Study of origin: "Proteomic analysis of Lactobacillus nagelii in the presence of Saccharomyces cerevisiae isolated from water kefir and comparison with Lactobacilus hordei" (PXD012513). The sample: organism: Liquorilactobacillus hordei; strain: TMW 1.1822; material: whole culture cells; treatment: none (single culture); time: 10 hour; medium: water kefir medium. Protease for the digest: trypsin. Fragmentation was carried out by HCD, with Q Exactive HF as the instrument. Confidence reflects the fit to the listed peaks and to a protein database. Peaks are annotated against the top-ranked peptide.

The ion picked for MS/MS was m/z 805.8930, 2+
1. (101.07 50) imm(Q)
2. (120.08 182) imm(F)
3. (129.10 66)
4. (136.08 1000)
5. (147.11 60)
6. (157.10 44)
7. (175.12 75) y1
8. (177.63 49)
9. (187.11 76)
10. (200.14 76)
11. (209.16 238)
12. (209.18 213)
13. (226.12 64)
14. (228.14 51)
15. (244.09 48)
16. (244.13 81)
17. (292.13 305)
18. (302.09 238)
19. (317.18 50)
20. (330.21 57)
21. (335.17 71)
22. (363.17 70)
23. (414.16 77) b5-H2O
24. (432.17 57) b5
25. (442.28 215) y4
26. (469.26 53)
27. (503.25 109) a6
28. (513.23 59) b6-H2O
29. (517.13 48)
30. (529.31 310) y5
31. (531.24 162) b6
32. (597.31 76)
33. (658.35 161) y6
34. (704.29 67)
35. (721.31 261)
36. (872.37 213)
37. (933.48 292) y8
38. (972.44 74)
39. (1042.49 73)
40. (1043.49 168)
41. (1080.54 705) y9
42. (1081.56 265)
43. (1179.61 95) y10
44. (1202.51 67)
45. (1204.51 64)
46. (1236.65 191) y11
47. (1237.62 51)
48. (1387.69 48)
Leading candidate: ADTSGVFQFESPGIR
Probability: 99%
PTMs: none
Precursor mass error: -1.4 ppm
Bonds covered: 8 of 14
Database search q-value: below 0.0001
From protein: DNA polymerase III subunit alpha (BSQ49_06455, A0A3Q8CDC3)
Precursor neutral mass: 1609.771 Da
Order not shown by the fragments: A1-S4, Q8-F9, P12-I14
Looks chimeric with: GVSYC(+57.02)AVC(+57.02)DGAFFR [z=2] - b2 157.10, b3 244.13, y3 469.26, y5 597.31, y7 872.37, y10 1202.51